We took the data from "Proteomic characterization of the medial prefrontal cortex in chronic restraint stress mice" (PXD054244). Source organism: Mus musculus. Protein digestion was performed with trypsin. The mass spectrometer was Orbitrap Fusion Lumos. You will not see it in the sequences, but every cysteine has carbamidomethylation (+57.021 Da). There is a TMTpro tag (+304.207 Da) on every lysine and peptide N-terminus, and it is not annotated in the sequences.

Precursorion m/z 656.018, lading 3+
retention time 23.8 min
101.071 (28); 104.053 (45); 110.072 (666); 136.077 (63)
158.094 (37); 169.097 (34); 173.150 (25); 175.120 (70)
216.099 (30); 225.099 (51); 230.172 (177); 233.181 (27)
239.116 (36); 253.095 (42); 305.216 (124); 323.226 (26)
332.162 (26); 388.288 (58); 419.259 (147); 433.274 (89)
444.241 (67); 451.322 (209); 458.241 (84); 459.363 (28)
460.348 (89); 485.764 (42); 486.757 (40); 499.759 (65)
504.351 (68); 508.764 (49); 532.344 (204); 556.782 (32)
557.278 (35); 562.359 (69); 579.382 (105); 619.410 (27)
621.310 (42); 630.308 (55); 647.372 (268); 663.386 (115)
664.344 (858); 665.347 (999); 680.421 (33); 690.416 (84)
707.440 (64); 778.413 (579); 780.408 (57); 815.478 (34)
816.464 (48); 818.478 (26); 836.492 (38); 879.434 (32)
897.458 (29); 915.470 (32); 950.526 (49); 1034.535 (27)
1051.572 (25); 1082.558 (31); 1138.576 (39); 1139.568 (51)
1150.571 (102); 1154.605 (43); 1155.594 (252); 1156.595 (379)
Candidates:
1) NIMDHTNEQQK | secure
Elemental formula: C70[13C]14H138N20[15N]4O27S
Monoisotopic mass: 1965.0235 Da
Backbone bonds with an ion: 9 of 10
Source protein: Kinesin-like protein KIF3C (Kif3c, O35066)
Species: Mus musculus
Order not fixed by the main ion series: N7-E8
Assignments:
m/z 101.07: imm. Q
m/z 104.05: imm. M
m/z 110.07: imm. H
m/z 305.22: intact tag
m/z 419.26: b1
m/z 451.32: y1
m/z 458.24: b5 2+
m/z 499.76: b6-H2O 2+
m/z 504.35: a2
m/z 508.76: b6 2+
m/z 532.34: b2
m/z 556.78: b7-H2O 2+
m/z 557.28: b7-NH3 2+
m/z 562.36: y2-NH3
m/z 579.38: y2
m/z 630.31: b8 2+
m/z 663.39: b3
m/z 690.42: y3-NH3
m/z 707.44: y3
m/z 778.41: b4
m/z 818.48: y4-H2O
m/z 897.46: b5-H2O
m/z 915.47: b5
m/z 950.53: y5
m/z 1051.57: y6